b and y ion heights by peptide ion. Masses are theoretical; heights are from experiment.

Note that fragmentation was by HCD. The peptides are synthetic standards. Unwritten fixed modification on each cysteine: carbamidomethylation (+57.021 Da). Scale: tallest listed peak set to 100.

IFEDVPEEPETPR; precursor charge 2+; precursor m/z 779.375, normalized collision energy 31
261.16 = 12 b2;
272.17 = 2 y2;
373.22 = 3 y3;
390.20 = 3 b3;
477.73 = 7 y8^2+;
505.23 = 14 b4;
599.31 = 15 y5;
604.30 = 2 b5;
728.36 = 6 y6;
857.40 = 4 y7;
954.45 = 100 y8;
1053.52 = 7 y9;
1168.55 = 6 y10;
1297.59 = 8 y11

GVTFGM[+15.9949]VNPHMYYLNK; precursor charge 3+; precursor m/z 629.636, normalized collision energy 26
147.11 = 9 y1;
157.10 = 18 b2;
258.14 = 16 b3;
261.16 = 10 y2;
533.26 = 8 y8^2+;
537.30 = 7 y4;
590.28 = 7 y9^2+;
639.82 = 6 y10^2+;
700.37 = 3 y5;
713.34 = 9 y11^2+;
741.85 = 100 y12^2+;
815.38 = 50 y13^2+;
831.41 = 7 y6;
865.91 = 49 y14^2+;
968.47 = 2 y7;
1065.52 = 14 y8;
1278.63 = 4 y10

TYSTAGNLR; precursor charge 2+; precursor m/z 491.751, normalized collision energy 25
175.12 = 1 y1;
265.12 = 32 b2;
352.15 = 5 b3;
359.70 = 1 y7^2+;
441.23 = 1 y8^2+;
459.27 = 15 y4;
530.30 = 12 y5;
631.35 = 16 y6;
718.38 = 100 y7;
881.45 = 2 y8

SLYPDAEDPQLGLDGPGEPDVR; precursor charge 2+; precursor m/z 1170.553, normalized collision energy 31
175.12 = 13 y1;
201.12 = 19 b2;
274.19 = 78 y2;
364.19 = 7 b3;
389.21 = 2 y3;
486.27 = 59 y4;
615.31 = 3 y5;
647.30 = 3 b6;
672.33 = 3 y6;
725.37 = 10 y14^2+;
769.38 = 17 y7;
776.35 = 3 b7;
826.41 = 100 y8;
891.37 = 3 b8;
941.43 = 23 y9;
988.96 = 18 y19^2+;
1054.52 = 9 y10;
1070.50 = 5 y20^2+;
1111.54 = 44 y11;
1116.48 = 1 b10;
1224.62 = 18 y12;
1229.57 = 2 b11;
1352.68 = 3 y13;
1449.73 = 72 y14;
1564.76 = 12 y15;
1693.80 = 5 y16;
1764.84 = 3 y17;
1879.87 = 2 y18;
1976.92 = 5 y19

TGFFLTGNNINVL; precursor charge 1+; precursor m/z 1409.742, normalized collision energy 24
453.21 = 1 b4;
566.30 = 4 b5;
667.34 = 6 b6;
686.38 = 3 y6;
724.37 = 2 b7;
743.40 = 13 y7;
838.41 = 8 b8;
844.45 = 21 y8;
952.45 = 19 b9;
957.54 = 11 y9;
1065.54 = 65 b10;
1104.60 = 7 y10;
1179.58 = 22 b11;
1251.67 = 3 y11;
1278.65 = 100 b12

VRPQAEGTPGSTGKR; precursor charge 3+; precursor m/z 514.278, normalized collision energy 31
175.12 = 7 y1;
256.18 = 8 b2;
274.66 = 2 y5^2+;
276.67 = 4 b5^2+;
303.17 = 2 y6^2+;
341.19 = 7 b6^2+;
351.70 = 100 y7^2+;
360.24 = 6 y3;
369.70 = 8 b7^2+;
402.22 = 3 y8^2+;
420.22 = 10 b8^2+;
461.28 = 6 y4;
481.29 = 6 b4;
548.32 = 11 y5;
552.33 = 13 b5;
605.34 = 35 y6;
643.33 = 2 y13^2+;
681.37 = 19 b6;
702.39 = 87 y7;
721.38 = 1 y14^2+;
738.39 = 29 b7;
803.44 = 1 y8;
839.44 = 39 b8;
860.46 = 6 y9

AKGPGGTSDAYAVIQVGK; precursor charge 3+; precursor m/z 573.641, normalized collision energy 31
147.11 = 18 y1;
200.14 = 13 b2;
204.13 = 22 y2;
272.68 = 4 y5^2+;
285.16 = 4 b7^2+;
303.20 = 39 y3;
322.21 = 6 y6^2+;
386.19 = 8 b9^2+;
421.70 = 4 b10^2+;
431.26 = 40 y4;
439.26 = 3 y8^2+;
468.26 = 3 b6;
503.24 = 8 b11^2+;
538.75 = 10 b12^2+;
544.35 = 100 y5;
569.30 = 4 b7;
588.29 = 2 b13^2+;
643.41 = 91 y6;
656.34 = 3 b8;
714.45 = 93 y7;
771.36 = 32 b9;
842.40 = 71 b10;
877.51 = 19 y8;
948.55 = 3 y9;
1005.46 = 23 b11;
1076.50 = 24 b12;
1175.57 = 8 b13